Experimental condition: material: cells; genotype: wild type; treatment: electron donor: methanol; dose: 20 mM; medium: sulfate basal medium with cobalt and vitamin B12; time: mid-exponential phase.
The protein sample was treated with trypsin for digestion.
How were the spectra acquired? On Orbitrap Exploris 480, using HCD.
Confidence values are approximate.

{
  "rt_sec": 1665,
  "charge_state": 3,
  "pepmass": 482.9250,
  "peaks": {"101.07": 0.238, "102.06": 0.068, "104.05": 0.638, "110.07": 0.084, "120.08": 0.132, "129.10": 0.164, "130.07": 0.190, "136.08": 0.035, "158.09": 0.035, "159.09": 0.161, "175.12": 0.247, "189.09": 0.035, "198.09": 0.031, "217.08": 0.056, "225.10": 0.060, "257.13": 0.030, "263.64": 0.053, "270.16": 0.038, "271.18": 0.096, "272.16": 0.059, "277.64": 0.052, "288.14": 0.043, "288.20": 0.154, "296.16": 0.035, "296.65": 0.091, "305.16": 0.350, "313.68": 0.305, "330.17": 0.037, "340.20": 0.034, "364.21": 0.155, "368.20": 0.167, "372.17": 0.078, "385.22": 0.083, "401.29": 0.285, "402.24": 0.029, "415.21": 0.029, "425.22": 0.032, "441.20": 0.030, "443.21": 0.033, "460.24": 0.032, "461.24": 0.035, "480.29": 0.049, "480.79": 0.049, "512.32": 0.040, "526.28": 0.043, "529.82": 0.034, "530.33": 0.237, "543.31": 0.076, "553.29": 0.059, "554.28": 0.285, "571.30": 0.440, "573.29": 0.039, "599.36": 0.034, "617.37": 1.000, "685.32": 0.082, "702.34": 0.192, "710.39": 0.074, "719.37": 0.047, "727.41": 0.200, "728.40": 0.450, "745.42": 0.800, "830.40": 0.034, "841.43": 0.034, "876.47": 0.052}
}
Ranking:
- KAANWMQSELLR (0.99)
Modified residues: none; Formula: C63H103N19O18S; Bonds covered: 9 of 11; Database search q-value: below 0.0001; Protein: Aspartyl/glutamyl-tRNA(Asn/Gln) amidotransferase subunit B (gatB, A0A4P6HP37); Protein positions: 342-353; Neutral mass: 1445.753 Da; Order taken from the database: K1-A3
Fragment ions:
101.07	imm. Q
102.06	imm. E
104.05	imm. M
158.09	y_1-NH3
159.09	imm. W
175.12	y_1
189.09	SE-CO internal
217.08	SE internal
257.13	AAN internal
271.18	b_3
277.64	b_5-NH3^2
288.20	y_2
330.17	SEL internal
364.21	y_6-H2O^2
368.20	b_4-NH3
372.17	ANW internal
385.22	b_4
401.29	y_3
443.21	AANW internal
512.32	y_4-H2O
530.33	y_4
553.29	b_5-H2O
554.28	b_5-NH3
571.30	b_5
599.36	y_5-H2O
617.37	y_5
685.32	b_6-NH3
702.34	b_6
727.41	y_6-H2O
728.40	y_6-NH3
745.42	y_6
830.40	b_7
876.47	y_7